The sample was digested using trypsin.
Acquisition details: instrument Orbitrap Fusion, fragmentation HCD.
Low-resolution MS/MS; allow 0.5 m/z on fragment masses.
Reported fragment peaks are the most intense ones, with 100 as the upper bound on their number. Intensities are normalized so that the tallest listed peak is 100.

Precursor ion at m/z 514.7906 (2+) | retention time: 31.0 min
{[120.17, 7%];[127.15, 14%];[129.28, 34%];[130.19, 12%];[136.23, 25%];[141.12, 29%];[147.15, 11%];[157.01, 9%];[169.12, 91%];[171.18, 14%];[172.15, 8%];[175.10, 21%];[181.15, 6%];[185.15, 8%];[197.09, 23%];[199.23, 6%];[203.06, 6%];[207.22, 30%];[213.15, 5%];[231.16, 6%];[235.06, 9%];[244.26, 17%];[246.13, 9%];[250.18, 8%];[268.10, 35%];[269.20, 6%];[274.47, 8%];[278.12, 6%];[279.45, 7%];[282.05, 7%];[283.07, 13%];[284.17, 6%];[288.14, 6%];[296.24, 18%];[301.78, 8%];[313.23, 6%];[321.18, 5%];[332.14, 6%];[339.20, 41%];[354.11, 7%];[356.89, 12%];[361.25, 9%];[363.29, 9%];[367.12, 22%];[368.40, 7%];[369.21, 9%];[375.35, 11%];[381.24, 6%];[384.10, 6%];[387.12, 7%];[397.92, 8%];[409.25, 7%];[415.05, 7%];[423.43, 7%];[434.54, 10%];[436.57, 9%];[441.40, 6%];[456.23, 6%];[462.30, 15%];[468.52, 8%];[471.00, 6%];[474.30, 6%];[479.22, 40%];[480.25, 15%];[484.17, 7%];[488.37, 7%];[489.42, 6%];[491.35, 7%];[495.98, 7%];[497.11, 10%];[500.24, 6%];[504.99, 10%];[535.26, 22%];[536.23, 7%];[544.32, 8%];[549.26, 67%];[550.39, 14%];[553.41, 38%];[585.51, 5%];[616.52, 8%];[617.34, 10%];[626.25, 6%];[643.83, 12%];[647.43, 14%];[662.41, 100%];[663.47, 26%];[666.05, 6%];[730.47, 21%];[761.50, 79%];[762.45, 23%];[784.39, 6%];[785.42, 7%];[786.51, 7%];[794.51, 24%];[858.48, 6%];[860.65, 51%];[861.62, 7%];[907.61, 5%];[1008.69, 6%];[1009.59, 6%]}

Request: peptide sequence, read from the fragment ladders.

The 2+ precursor ion, m/z 514.7906, has neutral mass 1027.567 Da.

From the C-terminus, the y series, with water plus one proton (19.018) as its origin:
y1 175.10: +156.08 = R
y3 375.35: +200.25 = a gap that may be A + E, or L/I + S, or T + V (this step gives no order)
y5 549.26: +173.91 = a mass that would fit S + S
y6 662.41: +113.15 = L/I
y7 761.50: +99.09 = V
y8 860.65: +99.15 = V
Last y -> MH+ (whole peptide): 167.92 = a gap that may be A + P (this step gives no order)

b ladder, read from the N-terminal end, beginning with a proton (1.007):
b2 169.12: +168.11 = a gap that may be A + P (this step gives no order)
b3 268.10: +98.98 = V
b4 367.12: +99.02 = V

That gives [168.11]VVL[173.91][200.25]R; these steps do not settle the rest. Leu and Ile weigh the same, so both are written L.

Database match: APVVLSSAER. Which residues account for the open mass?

The gap of 168.11 is AP, calculated 168.090.
The gap of 173.91 is SS, calculated 174.064.
The gap of 200.25 is AE, calculated 200.080.
Whole peptide: calculated 1027.566 Da, measured 1027.567.

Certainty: near certain, 99%
Peak identities: 141.12 a2 | 169.12 b2 | 175.10 y1 | 250.18 b3-H2O | 268.10 b3 | 339.20 a4 | 367.12 b4 | 375.35 y3 | 462.30 y4 or b5-H2O | 479.22 y9²⁺ | 549.26 y5 | 550.39 y5 13C | 662.41 y6 | 663.47 y6 13C | 761.50 y7 | 762.45 y7 13C | 860.65 y8 | 861.62 y8 13C